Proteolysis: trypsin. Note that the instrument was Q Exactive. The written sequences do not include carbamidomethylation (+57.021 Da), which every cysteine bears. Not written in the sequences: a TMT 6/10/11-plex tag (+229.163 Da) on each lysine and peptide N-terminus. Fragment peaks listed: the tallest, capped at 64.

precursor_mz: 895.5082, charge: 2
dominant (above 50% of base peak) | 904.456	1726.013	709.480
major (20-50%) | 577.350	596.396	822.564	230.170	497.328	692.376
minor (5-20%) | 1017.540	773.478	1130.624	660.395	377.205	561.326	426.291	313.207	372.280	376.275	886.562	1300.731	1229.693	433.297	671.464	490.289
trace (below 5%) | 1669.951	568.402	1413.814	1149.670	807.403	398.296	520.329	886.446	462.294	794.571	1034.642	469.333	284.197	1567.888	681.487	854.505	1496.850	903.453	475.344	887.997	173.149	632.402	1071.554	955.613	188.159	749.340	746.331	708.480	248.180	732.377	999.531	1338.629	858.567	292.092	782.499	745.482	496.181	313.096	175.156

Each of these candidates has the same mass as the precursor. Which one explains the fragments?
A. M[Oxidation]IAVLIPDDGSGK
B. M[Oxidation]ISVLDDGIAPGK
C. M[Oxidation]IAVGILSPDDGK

It is A, M[Oxidation]IAVLIPDDGSGK. b and y ions matched in the spectrum: 18 for A, 6 for B and 10 for C.

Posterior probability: 99%
Ions assigned:
| m/z | ion |
|---|---|
| 230.170 | whole tag |
| 284.197 | int IAV |
| 376.275 | y1+ |
| 377.205 | b1+ |
| 426.291 | b2-CH4SO+ |
| 433.297 | y2+ |
| 462.294 | a2+ |
| 490.289 | b2+ |
| 497.328 | b3-CH4SO+ |
| 520.329 | y3+ |
| 561.326 | b3+ |
| 577.350 | y4+ |
| 596.396 | b4-CH4SO+ |
| 632.402 | a4+ |
| 660.395 | b4+ |
| 692.376 | y5+ |
| 709.480 | b5-CH4SO+ |
| 745.482 | a5+ |
| 773.478 | b5+ |
| 807.403 | y6+ |
| 822.564 | b6-CH4SO+ |
| 858.567 | a6+ |
| 886.446 | y7-H2O+ |
| 886.562 | b6+ |
| 904.456 | y7+ |
| 999.531 | y8-H2O+ |
| 1017.540 | y8+ |
| 1034.642 | b8-CH4SO+ |
| 1130.624 | y9+ |
| 1149.670 | b9-CH4SO+ |
| 1229.693 | y10+ |
| 1300.731 | y11+ |
| 1413.814 | y12+ |